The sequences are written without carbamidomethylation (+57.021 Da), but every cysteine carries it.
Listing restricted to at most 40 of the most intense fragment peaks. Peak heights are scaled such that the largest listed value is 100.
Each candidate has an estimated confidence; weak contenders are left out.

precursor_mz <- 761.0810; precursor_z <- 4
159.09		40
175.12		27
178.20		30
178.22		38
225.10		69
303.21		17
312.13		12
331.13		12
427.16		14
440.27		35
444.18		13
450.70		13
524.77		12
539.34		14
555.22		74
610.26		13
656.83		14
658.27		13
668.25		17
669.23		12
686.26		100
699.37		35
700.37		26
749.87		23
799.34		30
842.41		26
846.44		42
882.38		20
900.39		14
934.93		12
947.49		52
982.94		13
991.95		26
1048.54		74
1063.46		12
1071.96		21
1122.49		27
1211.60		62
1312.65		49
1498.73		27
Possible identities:
1. SHSDQMLTCNSD[Dehydrated]GQWTYTTFCVHKR (confidence 0.50)
2. SHSDQMLTCNS[Dehydrated]DGQWTYTTFCVHKR (confidence 0.35)
Neutral mass: 3040.295 Da
Interpreted peaks, taking the likeliest candidate:
m/z 159.09: imm(W)
m/z 175.12: y(1)
m/z 225.10: b(2)
m/z 303.21: y(2)
m/z 312.13: b(3)
m/z 331.13: internal SDQ
m/z 427.16: b(4)
m/z 440.27: y(3)
m/z 450.70: b(8)++
m/z 524.77: y(8)++
m/z 539.34: y(4)
m/z 555.22: b(5)
m/z 656.83: y(10)++
m/z 668.25: b(6)-H2O
m/z 669.23: b(6)-NH3
m/z 686.26: b(6)
m/z 699.37: y(5)
m/z 749.87: y(11)++
m/z 799.34: b(7)
m/z 842.41: y(13)++
m/z 846.44: y(6)
m/z 882.38: b(8)-H2O
m/z 900.39: b(8)
m/z 947.49: y(7)
m/z 982.94: y(16)-NH3++
m/z 1048.54: y(8)
m/z 1211.60: y(9)
m/z 1312.65: y(10)
m/z 1498.73: y(11)

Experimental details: Species: Macaca mulatta. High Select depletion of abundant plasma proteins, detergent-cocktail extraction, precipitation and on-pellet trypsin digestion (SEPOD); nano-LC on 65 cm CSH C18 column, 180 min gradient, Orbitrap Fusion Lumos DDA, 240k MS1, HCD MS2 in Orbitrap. Conditions of this sample: material: depleted plasma; health: cortical injury of primary motor cortex; time: 14 days after injury (before second infusion). The digest was prepared with trypsin. Measured on Orbitrap Fusion Lumos (HCD).